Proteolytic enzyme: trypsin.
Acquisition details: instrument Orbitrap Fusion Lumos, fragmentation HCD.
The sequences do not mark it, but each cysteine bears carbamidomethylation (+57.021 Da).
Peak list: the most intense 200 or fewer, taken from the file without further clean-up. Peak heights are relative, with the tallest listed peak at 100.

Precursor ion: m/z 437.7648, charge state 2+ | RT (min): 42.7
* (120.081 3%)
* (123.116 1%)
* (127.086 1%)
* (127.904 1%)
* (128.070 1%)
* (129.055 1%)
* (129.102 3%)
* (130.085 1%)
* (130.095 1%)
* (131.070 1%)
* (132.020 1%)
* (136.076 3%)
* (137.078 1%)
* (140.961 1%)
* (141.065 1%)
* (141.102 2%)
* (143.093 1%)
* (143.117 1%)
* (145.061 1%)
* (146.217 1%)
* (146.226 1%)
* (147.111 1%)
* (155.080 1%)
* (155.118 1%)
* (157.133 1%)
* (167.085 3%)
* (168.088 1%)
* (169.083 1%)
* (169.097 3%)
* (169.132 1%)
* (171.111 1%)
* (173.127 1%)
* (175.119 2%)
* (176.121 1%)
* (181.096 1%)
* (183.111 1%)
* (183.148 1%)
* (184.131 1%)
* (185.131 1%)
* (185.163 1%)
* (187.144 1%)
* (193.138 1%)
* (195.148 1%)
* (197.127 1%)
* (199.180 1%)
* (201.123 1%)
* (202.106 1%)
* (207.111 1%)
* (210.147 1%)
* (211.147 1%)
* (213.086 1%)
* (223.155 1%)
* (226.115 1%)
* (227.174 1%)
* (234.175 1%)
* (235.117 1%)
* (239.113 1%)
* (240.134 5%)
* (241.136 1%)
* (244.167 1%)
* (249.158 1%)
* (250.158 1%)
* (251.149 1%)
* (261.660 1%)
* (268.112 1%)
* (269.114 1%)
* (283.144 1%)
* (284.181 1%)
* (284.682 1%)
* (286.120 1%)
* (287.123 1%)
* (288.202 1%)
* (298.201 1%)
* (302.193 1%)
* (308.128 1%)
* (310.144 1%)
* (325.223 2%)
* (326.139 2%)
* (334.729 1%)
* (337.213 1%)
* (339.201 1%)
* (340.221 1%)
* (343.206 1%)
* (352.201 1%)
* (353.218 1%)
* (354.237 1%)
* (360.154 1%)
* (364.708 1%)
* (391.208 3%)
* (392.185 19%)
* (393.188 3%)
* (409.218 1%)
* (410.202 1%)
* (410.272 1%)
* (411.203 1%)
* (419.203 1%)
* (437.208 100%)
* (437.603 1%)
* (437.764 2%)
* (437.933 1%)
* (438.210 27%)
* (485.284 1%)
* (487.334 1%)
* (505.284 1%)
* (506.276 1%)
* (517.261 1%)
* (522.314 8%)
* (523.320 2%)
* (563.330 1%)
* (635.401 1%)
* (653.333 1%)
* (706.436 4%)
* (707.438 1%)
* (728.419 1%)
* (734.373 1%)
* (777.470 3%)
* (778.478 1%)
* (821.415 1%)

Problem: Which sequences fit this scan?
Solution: PAAIPHLR
ID confidence: 0.99

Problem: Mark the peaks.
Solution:
a2 141.102
b2 169.097
y1 175.119
y1 iso1 176.121
b3 240.134
b3 iso1 241.136
y4 2+ 261.660
y2 288.202
a4 325.223
b4 353.218
prec 2+ 437.764
y4-NH3 505.284
y4 522.314
y4 iso1 523.320
y5 635.401
y6 706.436
y6 iso1 707.438
y7 777.470
y7 iso1 778.478